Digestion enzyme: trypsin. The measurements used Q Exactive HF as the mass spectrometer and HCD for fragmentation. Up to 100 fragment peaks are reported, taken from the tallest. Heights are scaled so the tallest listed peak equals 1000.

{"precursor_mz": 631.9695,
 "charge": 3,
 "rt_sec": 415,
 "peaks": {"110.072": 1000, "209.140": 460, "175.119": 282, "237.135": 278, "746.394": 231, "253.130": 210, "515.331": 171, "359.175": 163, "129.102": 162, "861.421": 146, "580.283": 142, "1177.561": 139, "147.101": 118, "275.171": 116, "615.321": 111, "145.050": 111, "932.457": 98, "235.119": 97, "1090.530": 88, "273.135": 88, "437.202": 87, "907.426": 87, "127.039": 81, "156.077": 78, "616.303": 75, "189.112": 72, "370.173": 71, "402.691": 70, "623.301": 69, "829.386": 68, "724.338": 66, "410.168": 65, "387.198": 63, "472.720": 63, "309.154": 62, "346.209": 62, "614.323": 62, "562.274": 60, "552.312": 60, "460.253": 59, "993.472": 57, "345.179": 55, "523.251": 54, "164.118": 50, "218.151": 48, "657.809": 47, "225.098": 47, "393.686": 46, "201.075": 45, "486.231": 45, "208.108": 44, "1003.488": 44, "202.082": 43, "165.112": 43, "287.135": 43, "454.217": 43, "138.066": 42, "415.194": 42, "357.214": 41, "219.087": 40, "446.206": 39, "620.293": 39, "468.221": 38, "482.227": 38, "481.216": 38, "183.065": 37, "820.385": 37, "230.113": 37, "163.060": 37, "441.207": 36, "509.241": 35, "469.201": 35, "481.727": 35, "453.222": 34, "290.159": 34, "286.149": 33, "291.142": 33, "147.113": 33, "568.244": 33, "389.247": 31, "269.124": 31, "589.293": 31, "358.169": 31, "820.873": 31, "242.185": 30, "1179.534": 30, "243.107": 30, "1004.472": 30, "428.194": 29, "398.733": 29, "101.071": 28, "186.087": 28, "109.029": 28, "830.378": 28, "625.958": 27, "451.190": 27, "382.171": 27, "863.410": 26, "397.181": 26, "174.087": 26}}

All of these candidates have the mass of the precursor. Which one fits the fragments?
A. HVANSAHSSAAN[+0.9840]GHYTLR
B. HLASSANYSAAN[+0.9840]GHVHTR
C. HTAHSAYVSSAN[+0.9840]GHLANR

The answer is A, HVANSAHSSAAN[+0.9840]GHYTLR. Counting the matched b and y ions gives 18 for A, 1 for B and 2 for C.

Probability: 99%
Peak assignments:
175.119,y1
389.247,y3
552.312,y4
746.394,y6
861.421,y7
932.457,y8
1003.488,y9
1090.530,y10
1177.561,y11
657.809,y12^2
829.386,y16^2
237.135,b2
509.241,b5
580.283,b6
359.175,b7^2
402.691,b8^2
446.206,b9^2
481.727,b10^2
820.385,y16-H2O^2
820.873,y16-NH3^2
290.159,b3-H2O
562.274,b6-H2O
393.686,b8-H2O^2
437.202,b9-H2O^2
472.720,b10-H2O^2
209.140,a2
174.087,NS-CO internal
186.087,AN internal
202.082,NS internal
225.098,HS internal
230.113,SAA internal
110.072,imm. H
482.227,b10^2 iso1